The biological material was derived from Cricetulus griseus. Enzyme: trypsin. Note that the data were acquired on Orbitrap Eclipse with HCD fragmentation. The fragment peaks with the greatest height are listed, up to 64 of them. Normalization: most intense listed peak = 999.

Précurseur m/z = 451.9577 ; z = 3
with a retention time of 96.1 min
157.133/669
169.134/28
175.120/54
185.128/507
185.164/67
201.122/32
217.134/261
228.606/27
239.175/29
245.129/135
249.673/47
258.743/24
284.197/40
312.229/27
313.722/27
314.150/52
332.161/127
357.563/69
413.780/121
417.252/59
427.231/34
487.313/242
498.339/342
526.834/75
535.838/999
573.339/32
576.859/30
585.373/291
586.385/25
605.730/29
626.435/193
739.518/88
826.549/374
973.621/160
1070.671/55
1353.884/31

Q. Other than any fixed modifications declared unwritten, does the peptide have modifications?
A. No, nothing to report.

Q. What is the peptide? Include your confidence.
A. ALVPFSIKPLLR (confidence 0.99)

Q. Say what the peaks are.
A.
- 157.133: a2
- 175.120: y1
- 185.128: b2
- 201.122: int(SI)
- 217.134: int(PF-CO)
- 245.129: int(PF)
- 249.673: y4^2+
- 284.197: b3
- 313.722: y5^2+
- 314.150: int(PFS-H2O)
- 332.161: int(PFS)
- 357.563: y9^3+
- 413.780: y7^2+
- 487.313: y8^2+
- 498.339: y4
- 526.834: y9-H2O^2+
- 535.838: y9^2+
- 573.339: int(PFSIK)
- 576.859: y10-NH3^2+
- 585.373: y10^2+
- 626.435: y5
- 739.518: y6
- 826.549: y7
- 973.621: y8
- 1070.671: y9